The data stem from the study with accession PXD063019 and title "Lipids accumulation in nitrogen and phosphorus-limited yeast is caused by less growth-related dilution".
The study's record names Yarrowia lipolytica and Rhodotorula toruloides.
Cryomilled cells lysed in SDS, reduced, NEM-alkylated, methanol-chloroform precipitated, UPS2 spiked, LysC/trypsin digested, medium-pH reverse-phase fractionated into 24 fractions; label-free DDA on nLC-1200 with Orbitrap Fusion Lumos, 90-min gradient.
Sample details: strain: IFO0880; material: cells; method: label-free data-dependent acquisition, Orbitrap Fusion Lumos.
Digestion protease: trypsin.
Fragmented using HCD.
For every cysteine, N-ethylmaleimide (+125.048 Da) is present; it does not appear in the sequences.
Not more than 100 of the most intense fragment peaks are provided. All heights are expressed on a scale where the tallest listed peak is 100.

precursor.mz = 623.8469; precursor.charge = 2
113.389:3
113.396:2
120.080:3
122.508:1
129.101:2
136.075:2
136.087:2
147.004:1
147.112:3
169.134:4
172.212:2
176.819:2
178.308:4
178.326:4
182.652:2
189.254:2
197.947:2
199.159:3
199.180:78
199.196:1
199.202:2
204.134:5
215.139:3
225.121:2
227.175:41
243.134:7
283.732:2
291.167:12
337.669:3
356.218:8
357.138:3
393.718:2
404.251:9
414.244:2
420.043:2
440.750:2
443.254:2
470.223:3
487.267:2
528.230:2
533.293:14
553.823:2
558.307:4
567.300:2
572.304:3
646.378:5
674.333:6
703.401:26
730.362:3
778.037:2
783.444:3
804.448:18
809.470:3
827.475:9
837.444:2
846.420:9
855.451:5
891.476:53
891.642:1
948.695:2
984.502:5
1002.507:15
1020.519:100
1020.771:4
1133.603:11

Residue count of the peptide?
It contains 12 residues.

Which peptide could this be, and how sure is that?
LLESTGIEISGK, confident, 99%

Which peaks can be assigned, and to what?
y1 (147.112), y2 (204.134), y3 (291.167), y4 (404.251), y5 (533.293), y6 (646.378), y7 (703.401), y8 (804.448), y9 (891.476), y10 (1020.519), y11 (1133.603), y11^2+ (567.300), b2 (227.175), b3 (356.218), b4 (443.254), y1-18 (129.101), y8-18^2+ (393.718), y10-18 (1002.507), y11-18^2+ (558.307), a2 (199.180), internal LE-28 (215.139), internal LE-18 (225.121), internal LE (243.134)

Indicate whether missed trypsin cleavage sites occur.
Count: 0.

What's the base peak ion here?
For m/z 1020.519, the assignment is y10: the last 10 residues (ESTGIEISGK), charge 1+.

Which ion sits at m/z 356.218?
Ion: b3. m/z: 356.218. Corresponds to the first 3 residues (LLE), charge 1+.

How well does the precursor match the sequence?
Calculated m/z: 623.8481; error: -1.9 ppm.